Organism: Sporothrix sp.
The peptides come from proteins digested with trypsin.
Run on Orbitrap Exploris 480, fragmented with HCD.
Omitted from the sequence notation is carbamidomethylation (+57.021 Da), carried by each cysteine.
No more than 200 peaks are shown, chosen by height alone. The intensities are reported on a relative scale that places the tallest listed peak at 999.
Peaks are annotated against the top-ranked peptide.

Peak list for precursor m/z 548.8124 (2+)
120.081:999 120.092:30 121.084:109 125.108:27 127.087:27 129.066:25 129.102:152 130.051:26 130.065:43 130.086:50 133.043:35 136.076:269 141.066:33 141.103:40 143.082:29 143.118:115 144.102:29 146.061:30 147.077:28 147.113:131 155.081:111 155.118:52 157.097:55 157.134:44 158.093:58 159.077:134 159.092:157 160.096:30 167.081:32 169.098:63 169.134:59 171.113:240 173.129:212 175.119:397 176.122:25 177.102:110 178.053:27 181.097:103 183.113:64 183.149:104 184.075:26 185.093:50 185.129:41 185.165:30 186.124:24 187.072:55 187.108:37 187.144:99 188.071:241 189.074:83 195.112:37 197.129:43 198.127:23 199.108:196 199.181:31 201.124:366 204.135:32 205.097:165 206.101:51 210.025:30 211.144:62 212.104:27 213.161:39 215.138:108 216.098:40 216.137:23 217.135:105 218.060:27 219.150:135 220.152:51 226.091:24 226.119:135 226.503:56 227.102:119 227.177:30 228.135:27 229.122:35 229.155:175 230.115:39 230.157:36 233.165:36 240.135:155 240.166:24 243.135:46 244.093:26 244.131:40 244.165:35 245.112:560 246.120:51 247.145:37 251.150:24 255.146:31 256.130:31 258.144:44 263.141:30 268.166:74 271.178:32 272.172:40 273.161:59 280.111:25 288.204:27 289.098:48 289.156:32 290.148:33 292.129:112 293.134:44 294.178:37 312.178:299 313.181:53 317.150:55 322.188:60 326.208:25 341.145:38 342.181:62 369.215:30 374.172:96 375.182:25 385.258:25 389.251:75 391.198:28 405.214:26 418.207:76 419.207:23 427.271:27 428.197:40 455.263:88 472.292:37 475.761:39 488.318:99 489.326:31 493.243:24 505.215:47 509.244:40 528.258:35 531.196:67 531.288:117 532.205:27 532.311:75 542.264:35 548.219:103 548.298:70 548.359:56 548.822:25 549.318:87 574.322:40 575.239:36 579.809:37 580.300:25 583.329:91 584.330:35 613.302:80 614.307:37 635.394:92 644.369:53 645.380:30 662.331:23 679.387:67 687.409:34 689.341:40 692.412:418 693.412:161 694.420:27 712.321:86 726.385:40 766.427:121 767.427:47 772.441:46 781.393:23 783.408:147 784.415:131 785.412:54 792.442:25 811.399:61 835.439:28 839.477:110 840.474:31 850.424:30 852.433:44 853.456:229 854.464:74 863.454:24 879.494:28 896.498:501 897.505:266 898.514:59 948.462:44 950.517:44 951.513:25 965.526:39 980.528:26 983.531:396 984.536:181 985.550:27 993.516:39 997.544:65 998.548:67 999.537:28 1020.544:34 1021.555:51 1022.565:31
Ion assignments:
- 120.081: immonium F
- 896.498: y8+
- 692.412: y6+
- 175.119: y1+
- 983.531: y9+
- 201.124: b2+
- 897.505: y8+ M+1
- 173.129: a2+
- 984.536: y9+ M+1
- 693.412: y6+ M+1
- 240.135: b3-H2O+
- 292.129: SGF internal
- 839.477: y7+
- 121.084: immonium F M+1
- 488.318: y4+
- 389.251: y3+
- 183.113: b2-H2O+
- 898.514: y8+ M+2
- 158.093: y1-NH3+
- 293.134: SGF internal M+1
- 258.144: b3+
- 965.526: y9-H2O+
- 271.178: y2-NH3+
- 489.326: y4+ M+1
- 840.474: y7+ M+1
- 288.204: y2+
- 694.420: y6+ M+2
- 405.214: b4+
- 176.122: y1+ M+1
Best hit: LSGFGFVTLR (high, 99%)
PTMs: none | Formula: C52H81N13O13 | Share of listed intensity explained: 32% | Bond coverage: 8 of 9 | Stretches of unproven order: G5-F6
Probably mixed in: DALLAHGTAFLLQDR, charge 3, m/z 547.63; its peaks: b2+ 187.072, y2+ 290.148, y3+ 418.207, y4+ 531.288, y5+ 644.369, y9+ 1020.544